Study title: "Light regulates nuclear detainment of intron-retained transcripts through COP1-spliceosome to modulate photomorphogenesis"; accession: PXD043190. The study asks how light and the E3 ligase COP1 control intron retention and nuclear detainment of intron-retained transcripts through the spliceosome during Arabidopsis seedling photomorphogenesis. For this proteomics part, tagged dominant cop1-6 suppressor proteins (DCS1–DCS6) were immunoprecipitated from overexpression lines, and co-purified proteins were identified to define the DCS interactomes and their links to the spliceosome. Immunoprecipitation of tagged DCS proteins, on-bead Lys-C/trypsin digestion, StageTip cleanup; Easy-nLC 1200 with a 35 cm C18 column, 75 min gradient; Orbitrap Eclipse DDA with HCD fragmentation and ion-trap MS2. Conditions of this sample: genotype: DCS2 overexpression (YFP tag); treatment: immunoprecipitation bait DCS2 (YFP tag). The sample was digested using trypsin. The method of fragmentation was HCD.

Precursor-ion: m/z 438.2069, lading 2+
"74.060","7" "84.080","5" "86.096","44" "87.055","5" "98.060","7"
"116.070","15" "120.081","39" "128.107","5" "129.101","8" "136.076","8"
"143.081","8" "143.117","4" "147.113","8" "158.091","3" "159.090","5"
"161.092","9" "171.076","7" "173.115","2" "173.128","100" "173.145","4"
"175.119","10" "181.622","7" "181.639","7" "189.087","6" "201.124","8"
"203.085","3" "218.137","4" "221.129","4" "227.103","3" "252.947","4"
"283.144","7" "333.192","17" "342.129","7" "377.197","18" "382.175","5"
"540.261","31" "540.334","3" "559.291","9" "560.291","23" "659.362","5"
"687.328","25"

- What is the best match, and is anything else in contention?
  STFYAMR, good, 95%

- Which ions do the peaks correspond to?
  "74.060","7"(imm. T) "84.080","5"(?) "86.096","44"(?) "87.055","5"(?) "98.060","7"(?)
"116.070","15"(?) "120.081","39"(imm. F) "128.107","5"(?) "129.101","8"(?) "136.076","8"(imm. Y)
"143.081","8"(?) "143.117","4"(?) "147.113","8"(?) "158.091","3"(y1-NH3) "159.090","5"(?)
"161.092","9"(a2) "171.076","7"(b2-H2O) "173.115","2"(?) "173.128","100"(?) "173.145","4"(?)
"175.119","10"(y1) "181.622","7"(?) "181.639","7"(?) "189.087","6"(b2) "201.124","8"(?)
"203.085","3"(?) "218.137","4"(?) "221.129","4"(?) "227.103","3"(?) "252.947","4"(?)
"283.144","7"(?) "333.192","17"(?) "342.129","7"(?) "377.197","18"(y3) "382.175","5"(internal-FYA)
"540.261","31"(y4) "540.334","3"(?) "559.291","9"(?) "560.291","23"(?) "659.362","5"(?)
"687.328","25"(y5)

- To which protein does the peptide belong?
  Protein DUF642 L-GALACTONO-1,4-LACTONE-RESPONSIVE GENE 2 (DGR2, Q94F20), residues 340 to 346; it is shared, with other genes numbering 4.

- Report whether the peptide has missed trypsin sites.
  Count: 0.

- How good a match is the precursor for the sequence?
  Compared with the calculated m/z (438.2076), the error amounts to -1.7 ppm.

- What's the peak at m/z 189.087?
  m/z 189.087 is identified as b2, representing the first 2 residues (ST), charge 1+.